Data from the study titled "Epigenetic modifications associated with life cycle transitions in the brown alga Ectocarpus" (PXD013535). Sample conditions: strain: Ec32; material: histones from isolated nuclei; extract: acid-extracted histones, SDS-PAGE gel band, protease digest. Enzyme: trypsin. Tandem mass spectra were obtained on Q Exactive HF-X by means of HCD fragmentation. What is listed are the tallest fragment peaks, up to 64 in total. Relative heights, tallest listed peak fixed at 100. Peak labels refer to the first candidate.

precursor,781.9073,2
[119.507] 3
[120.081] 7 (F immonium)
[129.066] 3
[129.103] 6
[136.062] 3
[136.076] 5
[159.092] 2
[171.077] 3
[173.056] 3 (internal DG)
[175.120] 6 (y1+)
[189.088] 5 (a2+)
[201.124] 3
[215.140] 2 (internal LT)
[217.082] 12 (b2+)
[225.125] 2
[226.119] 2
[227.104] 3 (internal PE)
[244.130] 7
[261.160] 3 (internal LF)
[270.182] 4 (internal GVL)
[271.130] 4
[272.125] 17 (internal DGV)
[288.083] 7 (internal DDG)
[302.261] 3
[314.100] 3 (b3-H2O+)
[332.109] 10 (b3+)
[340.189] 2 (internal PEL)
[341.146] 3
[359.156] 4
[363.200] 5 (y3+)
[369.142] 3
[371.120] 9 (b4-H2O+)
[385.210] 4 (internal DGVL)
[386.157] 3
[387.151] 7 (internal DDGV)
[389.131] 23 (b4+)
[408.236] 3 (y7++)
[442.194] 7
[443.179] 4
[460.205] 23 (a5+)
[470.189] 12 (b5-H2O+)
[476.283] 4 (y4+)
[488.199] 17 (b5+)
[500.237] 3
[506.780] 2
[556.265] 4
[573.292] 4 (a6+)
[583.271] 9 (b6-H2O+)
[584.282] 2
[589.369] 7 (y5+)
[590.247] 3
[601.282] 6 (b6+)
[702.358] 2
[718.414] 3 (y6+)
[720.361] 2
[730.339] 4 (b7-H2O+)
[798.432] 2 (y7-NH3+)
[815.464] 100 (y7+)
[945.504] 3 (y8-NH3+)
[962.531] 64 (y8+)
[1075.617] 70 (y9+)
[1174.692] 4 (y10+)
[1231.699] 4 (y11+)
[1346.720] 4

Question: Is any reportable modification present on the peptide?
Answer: No modifications to list.

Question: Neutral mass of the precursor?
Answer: The value is 1561.800 Da, the product of (m/z − 1.00728) and 2.

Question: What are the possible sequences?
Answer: TDDGVLFPELLTSR (confidence 0.99)